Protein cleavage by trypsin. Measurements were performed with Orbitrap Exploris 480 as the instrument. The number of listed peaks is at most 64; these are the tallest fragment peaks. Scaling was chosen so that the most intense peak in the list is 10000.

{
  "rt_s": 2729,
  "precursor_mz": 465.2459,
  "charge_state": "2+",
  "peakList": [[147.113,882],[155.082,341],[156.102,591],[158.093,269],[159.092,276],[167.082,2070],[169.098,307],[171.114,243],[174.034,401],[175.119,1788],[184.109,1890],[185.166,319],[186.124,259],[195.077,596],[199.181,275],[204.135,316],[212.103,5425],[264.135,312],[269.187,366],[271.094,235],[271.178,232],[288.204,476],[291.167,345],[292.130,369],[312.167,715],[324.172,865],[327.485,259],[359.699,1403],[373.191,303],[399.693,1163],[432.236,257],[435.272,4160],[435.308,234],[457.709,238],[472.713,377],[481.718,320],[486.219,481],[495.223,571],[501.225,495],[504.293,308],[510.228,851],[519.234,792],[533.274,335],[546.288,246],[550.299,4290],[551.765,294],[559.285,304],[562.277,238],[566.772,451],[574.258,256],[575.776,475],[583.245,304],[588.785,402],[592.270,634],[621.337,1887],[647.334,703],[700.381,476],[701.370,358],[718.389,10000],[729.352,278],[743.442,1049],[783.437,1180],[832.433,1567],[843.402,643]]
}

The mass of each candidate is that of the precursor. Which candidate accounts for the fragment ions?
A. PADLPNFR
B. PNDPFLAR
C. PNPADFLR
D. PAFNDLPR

Answer: C
In terms of matched b and y ions, the counts are 4 for A, 5 for B, 10 for C and 3 for D.

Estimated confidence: 99%
Fragment ions:
  175.12 y1 +R
  288.20 y2 +L
  435.27 y3 +F
  550.30 y4 +D
  621.34 y5 +A
  718.39 y6 +P
  359.70 y6 2+
  832.43 y7 +N
  212.10 b2 +PN
  495.22 b5 +PAD
  158.09 y1-NH3
  271.18 y2-NH3
  533.27 y4-NH3
  700.38 y6-H2O
  701.37 y6-NH3
  195.08 b2-NH3
  292.13 b3-NH3
  184.11 a2
  169.10 internal PA